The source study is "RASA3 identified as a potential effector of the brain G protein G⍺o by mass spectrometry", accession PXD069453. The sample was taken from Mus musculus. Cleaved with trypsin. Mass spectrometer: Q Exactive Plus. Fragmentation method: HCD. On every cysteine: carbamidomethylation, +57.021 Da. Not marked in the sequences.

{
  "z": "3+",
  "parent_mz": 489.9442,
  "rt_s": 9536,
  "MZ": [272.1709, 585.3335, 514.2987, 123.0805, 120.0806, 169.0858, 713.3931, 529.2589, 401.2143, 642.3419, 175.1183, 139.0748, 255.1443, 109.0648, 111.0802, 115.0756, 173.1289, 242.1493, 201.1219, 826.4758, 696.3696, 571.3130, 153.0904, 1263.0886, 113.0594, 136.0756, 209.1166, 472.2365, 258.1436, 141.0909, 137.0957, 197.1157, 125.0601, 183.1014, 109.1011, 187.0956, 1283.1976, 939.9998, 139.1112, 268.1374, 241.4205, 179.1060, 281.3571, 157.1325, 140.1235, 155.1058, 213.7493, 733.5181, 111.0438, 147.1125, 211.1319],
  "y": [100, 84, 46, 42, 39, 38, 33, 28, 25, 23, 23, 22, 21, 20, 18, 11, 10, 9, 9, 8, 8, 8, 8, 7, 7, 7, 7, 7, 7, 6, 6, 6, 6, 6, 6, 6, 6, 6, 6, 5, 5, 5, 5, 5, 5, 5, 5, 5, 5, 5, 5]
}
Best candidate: LSGLEAALQALEPR - confident
Molecular formula: C64H110N18O21
Matched intensity: 52%
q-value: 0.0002
Protein's organism: Mus musculus
Neutral mass: 1466.811 Da
Fragment ions: 175.1183 is y1, 272.1709 is y2, 401.2143 is y3, 514.2987 is y4, 585.3335 is y5, 713.3931 is y6, 826.4758 is y7, 201.1219 is b2, 258.1436 is b3, 571.3130 is b6, 642.3419 is b7, 255.1443 is y2-NH3, 696.3696 is y6-NH3, 173.1289 is a2, 242.1493 is int LQ